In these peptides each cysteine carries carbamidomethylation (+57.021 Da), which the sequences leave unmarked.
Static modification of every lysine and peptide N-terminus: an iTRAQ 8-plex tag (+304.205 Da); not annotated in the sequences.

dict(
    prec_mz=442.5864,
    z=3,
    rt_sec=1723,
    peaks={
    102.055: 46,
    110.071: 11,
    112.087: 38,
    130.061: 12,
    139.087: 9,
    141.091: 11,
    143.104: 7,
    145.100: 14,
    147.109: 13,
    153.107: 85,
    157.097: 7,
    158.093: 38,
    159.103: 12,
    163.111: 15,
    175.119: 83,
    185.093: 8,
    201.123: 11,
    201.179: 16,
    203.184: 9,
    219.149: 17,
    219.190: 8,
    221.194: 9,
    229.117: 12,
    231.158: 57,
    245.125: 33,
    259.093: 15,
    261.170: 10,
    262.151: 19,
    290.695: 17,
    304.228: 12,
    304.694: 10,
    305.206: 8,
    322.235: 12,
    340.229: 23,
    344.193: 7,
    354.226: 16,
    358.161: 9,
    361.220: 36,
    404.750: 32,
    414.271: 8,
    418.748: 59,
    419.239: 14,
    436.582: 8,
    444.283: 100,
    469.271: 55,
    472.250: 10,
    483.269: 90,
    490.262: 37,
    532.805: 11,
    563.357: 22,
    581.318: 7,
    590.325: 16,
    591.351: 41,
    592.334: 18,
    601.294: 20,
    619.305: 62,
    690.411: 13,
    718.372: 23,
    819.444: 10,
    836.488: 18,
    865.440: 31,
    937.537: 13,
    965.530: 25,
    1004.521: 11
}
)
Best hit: RFVEEVSR (confidence 99%)
Molecular formula: C51[13C]7H96N17[15N]O17; Theoretical neutral mass: 1324.7406 Da; Matched intensity: 58%; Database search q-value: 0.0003; Protein: Collagen type VI alpha 2 chain (COL6A2, A0A8C2P5N3); Position in protein: 927-934
Peaks accounted for: 175.119 (y1), 262.151 (y2), 361.220 (y3), 490.262 (y4), 619.305 (y5), 718.372 (y6), 865.440 (y7), 231.158 (b1 2+), 304.694 (b2 2+), 354.226 (b3 2+), 836.488 (b4), 418.748 (b4 2+), 965.530 (b5), 483.269 (b5 2+), 532.805 (b6 2+), 158.093 (y1-NH3), 245.125 (y2-NH3), 344.193 (y3-NH3), 472.250 (y4-H2O), 601.294 (y5-H2O), 591.351 (b2-NH3), 690.411 (b3-NH3), 937.537 (a5), 436.582 (precursor-H2O 3+), 201.123 (internal VE-CO), 229.117 (internal VE), 259.093 (internal EE), 358.161 (internal VEE), 102.055 (imm E), 112.087 (imm R-NH3)

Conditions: Sample organism: Capra hircus. Recorded for this sample: strain: Anhui white goat; material: ovary; itraq mix: prepubertal and pubertal ovaries. Peptides were generated by digestion with trypsin. Mass spectrometer: Q Exactive HF.